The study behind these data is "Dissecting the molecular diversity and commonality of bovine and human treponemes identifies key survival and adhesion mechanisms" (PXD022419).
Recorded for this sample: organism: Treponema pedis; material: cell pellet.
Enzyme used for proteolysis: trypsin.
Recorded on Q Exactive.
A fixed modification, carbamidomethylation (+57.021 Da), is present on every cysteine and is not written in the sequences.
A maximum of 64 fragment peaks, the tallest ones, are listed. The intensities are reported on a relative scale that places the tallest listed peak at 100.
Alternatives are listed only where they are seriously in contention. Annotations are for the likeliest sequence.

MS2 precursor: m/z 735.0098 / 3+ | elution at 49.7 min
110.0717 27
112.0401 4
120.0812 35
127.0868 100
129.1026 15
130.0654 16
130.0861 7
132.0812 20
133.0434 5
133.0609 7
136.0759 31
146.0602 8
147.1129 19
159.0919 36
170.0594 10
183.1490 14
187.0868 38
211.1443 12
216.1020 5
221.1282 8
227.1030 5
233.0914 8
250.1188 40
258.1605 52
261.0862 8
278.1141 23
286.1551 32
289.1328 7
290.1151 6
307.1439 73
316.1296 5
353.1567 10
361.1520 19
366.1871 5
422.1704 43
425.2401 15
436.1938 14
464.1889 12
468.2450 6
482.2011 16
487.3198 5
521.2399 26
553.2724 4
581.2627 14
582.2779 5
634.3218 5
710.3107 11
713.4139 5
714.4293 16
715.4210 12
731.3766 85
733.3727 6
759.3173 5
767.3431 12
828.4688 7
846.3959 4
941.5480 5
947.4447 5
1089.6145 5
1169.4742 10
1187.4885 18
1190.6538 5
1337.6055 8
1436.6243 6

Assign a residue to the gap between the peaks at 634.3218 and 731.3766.
The spacing comes out at 97.0548. That corresponds to proline (P), residue mass 97.0528.

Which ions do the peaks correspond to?
147.1129 y1 +K; 307.1439 y2 +C; 422.1704 y3 +D; 521.2399 y4 +V; 634.3218 y5 +L; 731.3766 y6 +P; 366.1871 y6^2+; 846.3959 y7 +D; 947.4447 y8 +T; 1337.6055 y11 +ENF; 286.1551 b2 +VW; 767.3431 b7; 129.1026 y1-18; 130.0861 y1-17; 289.1328 y2-18; 290.1151 y2-17; 258.1605 a2; 183.1490 internal-PL-28; 211.1443 internal-PL; 316.1296 internal-WE; 353.1567 internal-ASGH; 425.2401 internal-DPLV; 110.0717 imm. H; 120.0812 imm. F; 133.0434 imm. C(cam); 159.0919 imm. W

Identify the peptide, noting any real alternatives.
{"VWEASGHVENFTDPLVDCK": "99%"}